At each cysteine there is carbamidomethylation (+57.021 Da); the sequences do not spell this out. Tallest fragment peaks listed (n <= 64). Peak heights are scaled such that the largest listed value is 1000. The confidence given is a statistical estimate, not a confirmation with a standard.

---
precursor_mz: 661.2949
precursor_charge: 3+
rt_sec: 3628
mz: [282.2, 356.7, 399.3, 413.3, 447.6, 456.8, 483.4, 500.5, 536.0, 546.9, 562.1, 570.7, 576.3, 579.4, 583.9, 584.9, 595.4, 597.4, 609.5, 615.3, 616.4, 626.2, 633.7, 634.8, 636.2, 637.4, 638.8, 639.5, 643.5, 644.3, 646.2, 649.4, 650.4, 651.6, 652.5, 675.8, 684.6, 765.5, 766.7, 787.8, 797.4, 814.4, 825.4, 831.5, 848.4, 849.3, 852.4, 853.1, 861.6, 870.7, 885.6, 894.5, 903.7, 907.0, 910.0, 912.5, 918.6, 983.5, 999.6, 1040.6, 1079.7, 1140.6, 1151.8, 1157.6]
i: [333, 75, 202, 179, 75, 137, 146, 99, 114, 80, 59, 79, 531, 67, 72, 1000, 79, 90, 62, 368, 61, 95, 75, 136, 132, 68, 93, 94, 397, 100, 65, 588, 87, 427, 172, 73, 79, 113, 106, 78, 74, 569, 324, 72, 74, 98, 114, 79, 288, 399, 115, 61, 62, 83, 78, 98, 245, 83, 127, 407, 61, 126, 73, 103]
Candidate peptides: {"HSETCPISANAYDQFNK": "99%"}
Modifications: only the fixed ones
Monoisotopic mass: 1980.8636 Da
Mass error: -0.4 ppm
Share of listed intensity explained: 50%
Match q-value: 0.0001
Protein: Uncharacterized protein (NWMN_0710, A0A0H3K7K9)
Observed mass: 1980.863 Da
Stretches of unproven order: H1-C5, D13-Q14
Matched peaks:
b11++: 584.9
y6: 814.4
y5: 651.6
b5: 615.3
b7: 825.4
b15++: 861.6
b16++: 918.6
b7++: 413.3
y5 M+1: 652.5
b9-H2O++: 483.4
b8++: 456.8
y11++: 636.2
y8: 999.6
y10-NH3 or a11: 1140.6
y7: 885.6
y9++: 536.0
y10: 1157.6
y8++: 500.5
b8: 912.5
b5-H2O: 597.4
b9: 983.5
y12++: 684.6
b14++: 787.8
b6++: 356.7
y10++: 579.4
b8-H2O: 894.5
b5 M+1: 616.4

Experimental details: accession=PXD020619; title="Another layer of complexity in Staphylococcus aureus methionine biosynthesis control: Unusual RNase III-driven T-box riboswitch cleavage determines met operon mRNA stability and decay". The biological source of the sample is Staphylococcus aureus subsp. aureus str. Newman. Enzymatic digestion was performed using trypsin. Fragmentation was done with CID. Fragment masses are of low resolution, good to about 0.5 m/z.